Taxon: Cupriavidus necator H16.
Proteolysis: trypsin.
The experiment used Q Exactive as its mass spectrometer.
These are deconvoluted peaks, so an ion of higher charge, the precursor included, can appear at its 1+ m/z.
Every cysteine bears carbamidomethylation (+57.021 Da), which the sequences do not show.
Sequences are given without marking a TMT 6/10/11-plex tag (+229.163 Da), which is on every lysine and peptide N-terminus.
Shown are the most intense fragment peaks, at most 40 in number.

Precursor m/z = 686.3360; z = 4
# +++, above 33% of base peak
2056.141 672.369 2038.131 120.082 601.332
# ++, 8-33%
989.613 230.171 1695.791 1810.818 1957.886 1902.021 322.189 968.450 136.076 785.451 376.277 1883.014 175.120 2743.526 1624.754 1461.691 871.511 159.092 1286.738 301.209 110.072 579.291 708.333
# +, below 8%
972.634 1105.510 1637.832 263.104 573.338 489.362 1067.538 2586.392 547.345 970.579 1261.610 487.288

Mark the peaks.
672.369 = b4 | 120.082 = Imm-F | 601.332 = b3 | 230.171 = tag ion | 1695.791 = y14 | 1810.818 = y15 | 1957.886 = y16 | 322.189 = y2 | 968.450 = y8 | 136.076 = Imm-Y | 785.451 = b5 | 175.120 = y1 | 1624.754 = y13 | 1461.691 = y12 | 159.092 = Imm-W | 301.209 = b1 | 110.072 = Imm-H | 579.291 = y5 | 708.333 = y6 | 1105.510 = y9 | 1637.832 = b12 | 263.104 = int. FD | 573.338 = a3 | 1261.610 = y10 | 487.288 = b2

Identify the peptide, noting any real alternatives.
AWNALFDAYAERHPYEAGEFR
Conf.: 99%
Other candidates: none in contention

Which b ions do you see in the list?
b1, b2, b3, b4, b5 and b12.

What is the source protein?
Transketolase (tktA, Q0K6Z9), residues 318 to 338.

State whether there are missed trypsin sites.
1 altogether: after R12.

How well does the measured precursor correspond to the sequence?
Calculated m/z 686.3370 implies an error of -1.5 ppm.